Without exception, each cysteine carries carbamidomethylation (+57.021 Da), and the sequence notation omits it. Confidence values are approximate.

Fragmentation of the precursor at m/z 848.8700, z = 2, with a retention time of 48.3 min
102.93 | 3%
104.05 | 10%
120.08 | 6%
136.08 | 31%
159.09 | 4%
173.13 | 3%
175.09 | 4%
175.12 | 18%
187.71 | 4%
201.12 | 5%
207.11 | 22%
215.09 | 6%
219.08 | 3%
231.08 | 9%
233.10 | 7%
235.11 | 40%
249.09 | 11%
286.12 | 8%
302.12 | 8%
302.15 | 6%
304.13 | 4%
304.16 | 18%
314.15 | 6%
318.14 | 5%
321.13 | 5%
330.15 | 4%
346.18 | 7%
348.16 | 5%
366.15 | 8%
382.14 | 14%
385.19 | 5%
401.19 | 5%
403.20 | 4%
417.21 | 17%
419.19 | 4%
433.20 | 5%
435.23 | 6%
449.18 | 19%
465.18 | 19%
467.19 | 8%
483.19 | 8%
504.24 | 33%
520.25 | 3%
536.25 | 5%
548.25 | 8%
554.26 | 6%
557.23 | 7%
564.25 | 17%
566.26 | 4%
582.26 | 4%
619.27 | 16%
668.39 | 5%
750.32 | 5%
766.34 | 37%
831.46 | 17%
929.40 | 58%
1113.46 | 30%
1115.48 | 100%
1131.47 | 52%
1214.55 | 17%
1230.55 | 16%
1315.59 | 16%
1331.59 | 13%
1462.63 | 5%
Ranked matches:
1. YAM[+15.9949]TVWYFDAEER (very high, 99%)
PTMs: oxidation on M3
Calculated mass: 1695.7239 Da
Precursor error: +0.9 ppm
Intensity explained: 65%
Bonds covered: 11 of 12
Organism: Homo sapiens
Ion assignments:
175.12	y1
304.16	y2
433.20	y3
504.24	y4
619.27	y5
766.34	y6
929.40	y7
1115.48	y8
1214.55	y9
1315.59	y10
1462.63	y11
235.11	b2
382.14	b3
483.19	b4
582.26	b5
318.14	b3-CH4SO
419.19	b4-CH4SO
465.18	b4-H2O
564.25	b5-H2O
750.32	b6-H2O
207.11	a2
554.26	a5
173.13	int. TV-CO
201.12	int. TV
219.08	int. AM[+15.9949]
231.08	int. M[+15.9949]T-H2O
249.09	int. M[+15.9949]T
330.15	int. M[+15.9949]TV-H2O
348.16	int. M[+15.9949]TV
104.05	imm M
120.08	imm F
136.08	imm Y
159.09	imm W

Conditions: The sample analysed here came from Homo sapiens. The sample: strain: HEK293T; medium: DMEM with 10% fetal calf serum and 2 mM glutamine; method: Q Exactive, HCD, label-free. Protein cleavage by trypsin. Fragmentation was done with HCD.